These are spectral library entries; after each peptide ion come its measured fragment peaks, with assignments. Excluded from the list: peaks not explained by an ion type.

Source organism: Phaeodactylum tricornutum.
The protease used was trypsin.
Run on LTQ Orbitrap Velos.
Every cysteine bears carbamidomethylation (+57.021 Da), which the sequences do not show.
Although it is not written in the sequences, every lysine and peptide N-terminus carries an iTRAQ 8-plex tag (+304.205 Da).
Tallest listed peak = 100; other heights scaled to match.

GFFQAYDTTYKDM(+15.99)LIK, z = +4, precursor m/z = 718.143
101.071 16 Imm-Q
136.076 80 Imm-Y
276.135 15 int(FQ)
362.233 13 b1
451.316 100 y1
509.305 85 b2
564.399 52 y2
656.369 55 b3
677.485 13 y3
686.427 30 y6^2
767.957 36 y7^2
784.426 60 b4
818.482 29 y8^2
824.521 11 y4
855.463 88 b5
869.007 31 y9^2
894.524 15 y10-64^2
917.520 11 y10-18^2
926.519 62 y10^2
939.549 17 y5
976.051 11 y11-64^2
976.553 15 y11-64^2 isotope
1008.050 38 y11^2
1011.574 13 y12-64^2
1018.518 14 b6
1043.570 23 y12^2
1133.544 15 b7
Confidence: secure, 99%

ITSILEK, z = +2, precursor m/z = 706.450
102.055 7 Imm-E
284.160 12 int(TSI-18)
302.172 7 int(TSI)
305.209 47 intact tag
390.299 20 a1
418.293 100 b1
451.316 57 y1
501.330 17 b2-18
519.341 13 b2
562.350 8 y2-18
578.381 6 a3
580.357 24 y2
588.363 22 b3-18
606.373 39 b3
691.465 10 a4
693.444 23 y3
701.451 18 b4-18
719.457 23 b4
832.543 17 b5
893.559 9 y5
961.584 13 b6
994.606 21 y6
Confidence: secure, 99%

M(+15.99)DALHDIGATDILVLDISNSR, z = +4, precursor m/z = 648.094
175.118 2 y1
185.165 4 int(LV-28)
213.159 3 int(LV)
217.083 1 int(TD)
229.118 3 int(DI)
262.152 1 y2
328.186 2 int(VLD)
376.194 4 y3
402.718 1 y7^2
441.271 1 int(DILV)
463.226 15 y4
502.242 5 b6^2
558.783 6 b7^2
567.276 2 b2
576.310 18 y5
587.297 4 b8^2
622.814 11 b9^2
664.335 3 b10-18^2
673.334 6 b10^2
674.307 1 y6-17
691.337 38 y6
721.847 7 b11-18^2
730.852 100 b11^2
751.392 2 b4
778.397 2 b12-18^2
787.393 48 b12^2
804.421 37 y7
843.934 19 b13^2
888.466 2 b5
893.471 3 b14^2
903.490 17 y8
939.480 6 b6-64
1003.479 1 b6
1007.514 2 b16^2
1016.576 3 y9
Confidence: secure, 99%